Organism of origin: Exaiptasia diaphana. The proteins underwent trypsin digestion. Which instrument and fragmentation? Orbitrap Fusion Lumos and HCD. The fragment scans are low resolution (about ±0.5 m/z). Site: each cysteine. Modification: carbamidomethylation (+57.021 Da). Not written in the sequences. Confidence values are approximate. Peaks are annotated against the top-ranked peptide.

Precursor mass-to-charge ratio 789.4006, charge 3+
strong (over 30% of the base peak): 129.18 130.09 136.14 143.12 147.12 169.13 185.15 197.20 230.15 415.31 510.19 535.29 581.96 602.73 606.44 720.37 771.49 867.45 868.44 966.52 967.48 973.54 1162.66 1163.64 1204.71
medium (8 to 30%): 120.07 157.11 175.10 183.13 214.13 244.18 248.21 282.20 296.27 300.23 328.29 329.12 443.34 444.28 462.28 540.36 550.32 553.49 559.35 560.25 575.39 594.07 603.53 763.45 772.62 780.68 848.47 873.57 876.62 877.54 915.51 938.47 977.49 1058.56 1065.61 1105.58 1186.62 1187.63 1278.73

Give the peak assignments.
| m/z | ion |
|---|---|
| 1162.66 | y11 |
| 129.18 | y1-H2O |
| 966.52 | y9 |
| 867.45 | y8 |
| 1163.64 | y11 isotope |
| 581.96 | y11++ |
| 602.73 | b11++ |
| 720.37 | y7 |
| 606.44 | y6 |
| 967.48 | y9 isotope |
| 1204.71 | b11 |
| 147.12 | y1 |
| 415.31 | b4 |
| 136.14 | immonium Y |
| 185.15 | b2 |
| 868.44 | y8 isotope |
| 535.29 | y5 |
| 157.11 | a2 |
| 248.21 | y2 |
| 594.07 | b11-H2O++ |
| 876.62 | b8 |
| 120.07 | immonium F |
| 848.47 | a8 |
| 1065.61 | y10 |
| 300.23 | b3 |
| 1187.63 | b11-NH3 |
| 977.49 | b9 |
| 1186.62 | b11-H2O |
| 877.54 | b8 isotope |
| 553.49 | b10++ |
| 550.32 | a5 |
| 763.45 | b7 |
| 282.20 | b3-H2O |
| 1105.58 | b10 |

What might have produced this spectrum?
SPDDYKGITKVPVVFNAGDDTK (99%)

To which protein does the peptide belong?
Calx-beta domain-containing protein (A0A913YH66), residues 263 to 284.

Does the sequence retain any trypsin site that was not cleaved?
It contains 2, located after K6 and K10.

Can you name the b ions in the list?
b2, b3, b4, b7, b8, b9, b10 and b11.

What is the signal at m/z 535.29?
The signal at m/z 535.29 corresponds to y5, namely the last 5 residues (GDDTK), charge 1+.